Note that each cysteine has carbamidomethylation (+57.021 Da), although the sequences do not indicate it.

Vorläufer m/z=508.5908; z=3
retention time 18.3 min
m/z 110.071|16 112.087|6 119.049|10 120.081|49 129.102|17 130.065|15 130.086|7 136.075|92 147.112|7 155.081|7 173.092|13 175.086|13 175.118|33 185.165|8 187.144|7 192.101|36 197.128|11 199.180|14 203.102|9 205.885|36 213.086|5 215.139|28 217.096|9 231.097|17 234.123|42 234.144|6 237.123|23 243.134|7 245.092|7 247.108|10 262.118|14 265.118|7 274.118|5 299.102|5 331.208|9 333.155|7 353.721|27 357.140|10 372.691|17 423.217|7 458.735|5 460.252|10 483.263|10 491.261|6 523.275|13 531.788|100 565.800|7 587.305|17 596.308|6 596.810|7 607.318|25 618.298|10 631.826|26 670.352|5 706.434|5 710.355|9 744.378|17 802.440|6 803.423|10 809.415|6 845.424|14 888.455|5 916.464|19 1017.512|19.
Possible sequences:
#1 NFAEPGSDVYLRR 99%
Intensity explained: 47%
Bonds covered: 6 of 12
Source protein: Glycogen debranching enzyme (Agl, F8VPN4)
Location: 470-482
Species: Mus musculus
Fragment annotation: y9(2+) = 531.788, imm(Y) = 136.075, imm(F) = 120.081, a2 = 234.123, y1 = 175.118, y5(2+) = 353.721, y11(2+) = 631.826, y10-H2O(2+) = 587.305, b2 = 262.118, y9-NH3(2+) = 523.275, y8(2+) = 483.263, int(PGSD) = 357.140, b2-NH3 = 245.092, y10(2+) M+1 = 596.810, int(PG) = 155.081, b3 = 333.155, y10(2+) = 596.308, imm(R-NH3) = 112.087, y5 = 706.434

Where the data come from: Material from Mus musculus was analysed. Experimental condition: treatment: IgG control pull-down. Cleavage enzyme: trypsin. Instrument: Q Exactive; fragmentation: HCD.